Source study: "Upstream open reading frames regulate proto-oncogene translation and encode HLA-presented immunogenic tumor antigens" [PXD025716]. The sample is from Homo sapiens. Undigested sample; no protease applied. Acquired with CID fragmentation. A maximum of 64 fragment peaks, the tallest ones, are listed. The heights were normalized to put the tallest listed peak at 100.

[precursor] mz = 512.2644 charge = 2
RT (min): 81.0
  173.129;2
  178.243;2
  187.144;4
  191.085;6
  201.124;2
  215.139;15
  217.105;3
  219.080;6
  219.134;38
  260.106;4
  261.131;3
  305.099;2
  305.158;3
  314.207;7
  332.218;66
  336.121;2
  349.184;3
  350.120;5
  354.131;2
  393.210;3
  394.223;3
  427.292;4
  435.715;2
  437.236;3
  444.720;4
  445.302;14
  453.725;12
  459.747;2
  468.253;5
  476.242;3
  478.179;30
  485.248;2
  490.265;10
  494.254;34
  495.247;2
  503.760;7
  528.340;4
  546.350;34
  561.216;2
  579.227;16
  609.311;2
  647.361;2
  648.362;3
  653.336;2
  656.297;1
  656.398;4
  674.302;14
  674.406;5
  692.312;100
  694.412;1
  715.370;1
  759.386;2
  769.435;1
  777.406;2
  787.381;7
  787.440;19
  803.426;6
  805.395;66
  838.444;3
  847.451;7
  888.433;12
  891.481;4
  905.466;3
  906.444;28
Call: SMMQTLLTV, high
PTMs: none
Elemental formula: C43H78N10O14S2
Precursor mass error: +0.2 ppm
Intensity explained: 77%
Bonds covered: 7 of 8
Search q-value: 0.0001
Protein match: Melanoma-associated antigen D2 (MAGED2, Q9UNF1)
Residues: 25-33
Measured neutral mass: 1022.514 Da
Peak identities:
mz,ion
219.134,y2 +TV
332.218,y3 +L
445.302,y4 +L
546.350,y5 +T
674.406,y6 +Q
219.080,b2 +SM
350.120,b3 +M
478.179,b4 +Q
579.227,b5 +T
692.312,b6 +L
805.395,b7 +L
906.444,b8 +T
201.124,y2-H2O
314.207,y3-H2O
427.292,y4-H2O
528.340,y5-H2O
656.398,y6-H2O
787.440,y7-H2O
561.216,b5-H2O
674.302,b6-H2O
787.381,b7-H2O
888.433,b8-H2O
191.085,a2
187.144,TL-CO internal
215.139,TL internal
260.106,MQ internal